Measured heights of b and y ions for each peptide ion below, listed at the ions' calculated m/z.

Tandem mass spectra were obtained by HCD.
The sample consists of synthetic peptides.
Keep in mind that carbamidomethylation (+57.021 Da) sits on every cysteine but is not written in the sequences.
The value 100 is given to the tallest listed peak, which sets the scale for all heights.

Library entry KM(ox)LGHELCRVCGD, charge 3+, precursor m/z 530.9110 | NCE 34
MZ=1202.504, h=3, id=y10; MZ=1145.483, h=3, id=y9; MZ=1008.424, h=42, id=y8; MZ=879.381, h=81, id=y7; MZ=766.297, h=100, id=y6; MZ=731.815, h=43, id=y12 2+; MZ=729.344, h=4, id=b12 2+; MZ=712.345, h=10, id=b6;
MZ=700.833, h=19, id=b11 2+; MZ=658.298, h=36, id=y11 2+; MZ=620.818, h=9, id=b10 2+; MZ=606.266, h=25, id=y5; MZ=601.756, h=30, id=y10 2+; MZ=583.302, h=36, id=b5; MZ=573.245, h=36, id=y9 2+; MZ=571.284, h=17, id=b9 2+;
MZ=504.716, h=1, id=y8 2+; MZ=493.233, h=6, id=b8 2+; MZ=450.165, h=4, id=y4; MZ=446.243, h=14, id=b4; MZ=440.194, h=6, id=y7 2+; MZ=413.218, h=17, id=b7 2+; MZ=389.222, h=3, id=b3; MZ=356.676, h=97, id=b6 2+;
MZ=351.097, h=52, id=y3; MZ=292.155, h=100, id=b5 2+; MZ=276.138, h=7, id=b2; MZ=195.114, h=14, id=b3 2+; MZ=191.066, h=49, id=y2; MZ=134.045, h=80, id=y1

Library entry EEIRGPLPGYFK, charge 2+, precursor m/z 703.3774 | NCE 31
MZ=1259.642, h=26, id=b11; MZ=1147.662, h=3, id=y10; MZ=1112.573, h=64, id=b10; MZ=1034.578, h=3, id=y9; MZ=949.510, h=48, id=b9; MZ=892.489, h=2, id=b8; MZ=878.477, h=12, id=y8; MZ=821.456, h=4, id=y7;
MZ=795.436, h=100, id=b7; MZ=724.403, h=1, id=y6; MZ=682.352, h=2, id=b6; MZ=638.856, h=9, id=y11 2+; MZ=630.325, h=4, id=b11 2+; MZ=611.319, h=82, id=y5; MZ=585.299, h=5, id=b5; MZ=574.335, h=54, id=y10 2+;
MZ=556.790, h=9, id=b10 2+; MZ=528.278, h=13, id=b4; MZ=517.793, h=1, id=y9 2+; MZ=514.266, h=7, id=y4; MZ=475.259, h=9, id=b9 2+; MZ=457.245, h=15, id=y3; MZ=446.748, h=1, id=b8 2+; MZ=294.181, h=82, id=y2;
MZ=259.092, h=8, id=b2; MZ=147.113, h=47, id=y1

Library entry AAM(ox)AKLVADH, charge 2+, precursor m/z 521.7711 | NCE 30
MZ=900.461, h=7, id=y8; MZ=887.466, h=36, id=b9; MZ=772.439, h=10, id=b8; MZ=753.425, h=35, id=y7; MZ=701.401, h=13, id=b7; MZ=682.388, h=22, id=y6; MZ=602.333, h=11, id=b6; MZ=554.293, h=38, id=y5;
MZ=489.249, h=8, id=b5; MZ=486.253, h=27, id=y9 2+; MZ=450.734, h=63, id=y8 2+; MZ=441.209, h=20, id=y4; MZ=361.154, h=17, id=b4; MZ=342.141, h=24, id=y3; MZ=290.117, h=35, id=b3; MZ=271.104, h=26, id=y2;
MZ=156.077, h=100, id=y1; MZ=143.081, h=13, id=b2

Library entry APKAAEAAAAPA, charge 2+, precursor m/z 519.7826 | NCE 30
MZ=852.457, h=38, id=b10; MZ=781.420, h=18, id=b9; MZ=710.383, h=11, id=b8; MZ=639.346, h=6, id=b7; MZ=568.309, h=4, id=b6; MZ=439.266, h=4, id=b5; MZ=391.214, h=6, id=b9 2+; MZ=368.229, h=2, id=b4;
MZ=355.695, h=5, id=b8 2+; MZ=297.192, h=1, id=b3; MZ=258.145, h=6, id=y3; MZ=187.108, h=100, id=y2; MZ=169.097, h=3, id=b2

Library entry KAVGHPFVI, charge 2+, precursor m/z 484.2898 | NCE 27
MZ=839.477, h=26, id=y8; MZ=836.478, h=19, id=b8; MZ=768.440, h=17, id=y7; MZ=737.409, h=39, id=b7; MZ=669.372, h=7, id=y6; MZ=612.350, h=2, id=y5; MZ=590.341, h=4, id=b6; MZ=493.288, h=61, id=b5;
MZ=475.292, h=41, id=y4; MZ=418.742, h=100, id=b8 2+; MZ=378.239, h=2, id=y3; MZ=369.208, h=86, id=b7 2+; MZ=356.229, h=3, id=b4; MZ=299.208, h=3, id=b3; MZ=295.674, h=4, id=b6 2+; MZ=247.148, h=4, id=b5 2+;
MZ=231.170, h=26, id=y2; MZ=200.139, h=4, id=b2; MZ=132.102, h=12, id=y1

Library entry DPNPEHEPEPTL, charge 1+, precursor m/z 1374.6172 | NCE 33
MZ=1259.590, h=39, id=y11; MZ=1162.537, h=6, id=y10; MZ=1048.495, h=35, id=y9; MZ=1045.422, h=13, id=b9; MZ=951.442, h=2, id=y8; MZ=916.380, h=3, id=b8; MZ=822.399, h=29, id=y7; MZ=819.327, h=100, id=b7;
MZ=690.284, h=40, id=b6; MZ=685.340, h=6, id=y6; MZ=556.298, h=27, id=y5; MZ=553.225, h=16, id=b5; MZ=459.245, h=2, id=y4; MZ=330.202, h=35, id=y3; MZ=327.130, h=6, id=b3; MZ=233.150, h=2, id=y2;
MZ=213.087, h=2, id=b2

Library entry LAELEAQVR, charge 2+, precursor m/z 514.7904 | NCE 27
MZ=915.489, h=32, id=y8; MZ=844.452, h=81, id=y7; MZ=715.410, h=67, id=y6; MZ=627.335, h=1, id=b6; MZ=602.326, h=86, id=y5; MZ=556.298, h=4, id=b5; MZ=473.283, h=62, id=y4; MZ=458.248, h=5, id=y8 2+;
MZ=427.255, h=10, id=b4; MZ=422.730, h=6, id=y7 2+; MZ=402.246, h=20, id=y3; MZ=358.208, h=6, id=y6 2+; MZ=314.171, h=65, id=b3; MZ=301.666, h=3, id=y5 2+; MZ=274.187, h=15, id=y2; MZ=185.128, h=100, id=b2;
MZ=175.119, h=13, id=y1

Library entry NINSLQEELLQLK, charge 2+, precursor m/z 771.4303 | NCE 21
MZ=1395.748, h=10, id=b12; MZ=1314.726, h=100, id=y11; MZ=1282.664, h=13, id=b11; MZ=1200.683, h=40, id=y10; MZ=1154.605, h=17, id=b10; MZ=1113.651, h=27, id=y9; MZ=1041.521, h=13, id=b9; MZ=1000.567, h=73, id=y8;
MZ=928.437, h=7, id=b8; MZ=872.509, h=40, id=y7; MZ=799.394, h=7, id=b7; MZ=743.466, h=20, id=y6; MZ=714.409, h=13, id=y12 2+; MZ=670.352, h=10, id=b6; MZ=657.867, h=47, id=y11 2+; MZ=614.424, h=13, id=y5;
MZ=542.293, h=20, id=b5; MZ=501.340, h=30, id=y4; MZ=429.209, h=27, id=b4; MZ=388.255, h=43, id=y3; MZ=342.177, h=20, id=b3; MZ=260.197, h=33, id=y2; MZ=228.134, h=77, id=b2; MZ=147.113, h=20, id=y1

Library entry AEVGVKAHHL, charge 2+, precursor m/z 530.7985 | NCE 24
MZ=929.495, h=1, id=b9; MZ=860.510, h=16, id=y8; MZ=792.436, h=49, id=b8; MZ=761.442, h=35, id=y7; MZ=704.420, h=6, id=y6; MZ=655.377, h=4, id=b7; MZ=605.352, h=24, id=y5; MZ=584.340, h=2, id=b6;
MZ=495.280, h=11, id=y9 2+; MZ=477.257, h=12, id=y4; MZ=465.251, h=94, id=b9 2+; MZ=456.245, h=13, id=b5; MZ=430.759, h=100, id=y8 2+; MZ=406.220, h=6, id=y3; MZ=381.224, h=16, id=y7 2+; MZ=357.177, h=10, id=b4;
MZ=300.155, h=10, id=b3; MZ=269.161, h=41, id=y2; MZ=201.087, h=32, id=b2

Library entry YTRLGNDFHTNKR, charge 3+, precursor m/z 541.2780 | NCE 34
MZ=967.463, h=23, id=b8; MZ=820.395, h=96, id=b7; MZ=802.432, h=4, id=y6; MZ=729.882, h=6, id=y12 2+; MZ=724.357, h=4, id=b12 2+; MZ=705.368, h=6, id=b6; MZ=679.358, h=2, id=y11 2+; MZ=655.363, h=34, id=y5;
MZ=603.289, h=4, id=b10 2+; MZ=601.307, h=6, id=y10 2+; MZ=591.325, h=2, id=b5; MZ=552.765, h=9, id=b9 2+; MZ=544.765, h=4, id=y9 2+; MZ=518.305, h=100, id=y4; MZ=459.233, h=2, id=y7 2+; MZ=421.219, h=6, id=b3;
MZ=417.257, h=19, id=y3; MZ=410.701, h=11, id=b7 2+; MZ=401.720, h=60, id=y6 2+; MZ=328.185, h=53, id=y5 2+; MZ=303.214, h=6, id=y2; MZ=265.118, h=4, id=b2; MZ=175.119, h=38, id=y1

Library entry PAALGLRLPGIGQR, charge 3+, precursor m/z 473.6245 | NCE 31
MZ=740.441, h=4, id=y7; MZ=661.407, h=100, id=y13 2+; MZ=627.357, h=11, id=y6; MZ=625.888, h=89, id=y12 2+; MZ=590.370, h=27, id=y11 2+; MZ=533.828, h=30, id=y10 2+; MZ=530.305, h=1, id=y5; MZ=505.317, h=3, id=y9 2+;
MZ=473.283, h=1, id=y4; MZ=448.775, h=1, id=y8 2+; MZ=360.199, h=1, id=y3; MZ=353.218, h=1, id=b4; MZ=340.216, h=1, id=b7 2+; MZ=314.182, h=1, id=y6 2+; MZ=240.134, h=13, id=b3; MZ=175.119, h=5, id=y1;
MZ=169.097, h=19, id=b2

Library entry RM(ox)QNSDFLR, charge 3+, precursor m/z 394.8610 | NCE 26
MZ=751.373, h=5, id=y6; MZ=748.304, h=4, id=b6; MZ=637.330, h=29, id=y5; MZ=633.277, h=7, id=b5; MZ=550.298, h=61, id=y4; MZ=546.245, h=26, id=b4; MZ=435.271, h=100, id=y3; MZ=432.202, h=24, id=b3;
MZ=317.142, h=14, id=b5 2+; MZ=304.144, h=25, id=b2; MZ=288.203, h=46, id=y2; MZ=273.626, h=3, id=b4 2+; MZ=218.139, h=7, id=y3 2+; MZ=216.605, h=2, id=b3 2+; MZ=175.119, h=34, id=y1